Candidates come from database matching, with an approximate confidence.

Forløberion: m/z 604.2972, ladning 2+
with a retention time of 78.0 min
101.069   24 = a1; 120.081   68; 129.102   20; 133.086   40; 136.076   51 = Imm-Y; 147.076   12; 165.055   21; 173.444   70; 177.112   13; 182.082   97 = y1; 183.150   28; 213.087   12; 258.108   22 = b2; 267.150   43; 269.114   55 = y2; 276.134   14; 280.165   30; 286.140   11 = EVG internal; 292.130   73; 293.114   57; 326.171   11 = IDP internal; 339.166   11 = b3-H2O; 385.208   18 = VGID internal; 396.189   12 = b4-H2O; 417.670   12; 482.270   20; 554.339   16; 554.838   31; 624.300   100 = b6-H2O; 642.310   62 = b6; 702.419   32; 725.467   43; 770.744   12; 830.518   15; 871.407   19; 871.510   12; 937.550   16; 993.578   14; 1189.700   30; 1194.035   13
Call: QEVGIDPLSSY [90%]
Chemical formula: C53H82N12O20
Mass error: +2.5 ppm
Share of listed intensity explained: 38%
Cleavages seen: 4 of 10
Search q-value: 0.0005
Taxon: Homo sapiens
Measured neutral mass: 1206.580 Da

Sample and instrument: The sample comes from Homo sapiens. The peptides were not produced by a protease digestion step. Data were collected on Orbitrap Fusion.